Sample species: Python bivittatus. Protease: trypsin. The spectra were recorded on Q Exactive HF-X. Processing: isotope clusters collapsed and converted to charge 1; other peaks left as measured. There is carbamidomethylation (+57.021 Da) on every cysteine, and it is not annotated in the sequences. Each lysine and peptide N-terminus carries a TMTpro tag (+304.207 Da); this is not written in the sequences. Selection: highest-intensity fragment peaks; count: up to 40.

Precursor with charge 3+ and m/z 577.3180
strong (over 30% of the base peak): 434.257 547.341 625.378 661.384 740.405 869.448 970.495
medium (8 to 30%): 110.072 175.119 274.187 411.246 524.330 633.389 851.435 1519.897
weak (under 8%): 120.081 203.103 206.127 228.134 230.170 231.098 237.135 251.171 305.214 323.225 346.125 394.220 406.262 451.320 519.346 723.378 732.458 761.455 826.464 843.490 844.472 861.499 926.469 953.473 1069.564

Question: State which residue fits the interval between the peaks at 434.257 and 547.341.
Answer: The distance between the peaks is 113.084, which fits the residue mass of leucine or isoleucine (L/I), 113.084.

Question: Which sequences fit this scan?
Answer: ELNVTEDTLHVR
Confidence: 0.99

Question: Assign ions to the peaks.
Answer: {"y1": 175.119, "y2": 274.187, "y3": 411.246, "y3++": 206.127, "y4": 524.330, "y5": 625.378, "y6": 740.405, "y7": 869.448, "y8": 970.495, "y9": 1069.564, "b1": 434.257, "b2": 547.341, "b3": 661.384, "b5": 861.499, "y3-NH3": 394.220, "y6-NH3": 723.378, "y7-H2O": 851.435, "y8-NH3": 953.473, "b5-H2O": 843.490, "b5-NH3": 844.472, "a1": 406.262, "a2": 519.346, "a3": 633.389, "int TE-CO": 203.103, "int LN": 228.134, "int TE": 231.098, "int HV": 237.135, "int TED": 346.125, "immonium H": 110.072, "whole tag": 305.214}

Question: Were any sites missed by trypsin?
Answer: There are none.

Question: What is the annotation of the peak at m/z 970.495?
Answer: That peak, m/z 970.495, is y8: the last 8 residues (TEDTLHVR), charge 1+.

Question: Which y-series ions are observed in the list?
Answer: y1, y2, y3, y4, y5, y6, y7, y8 and y9.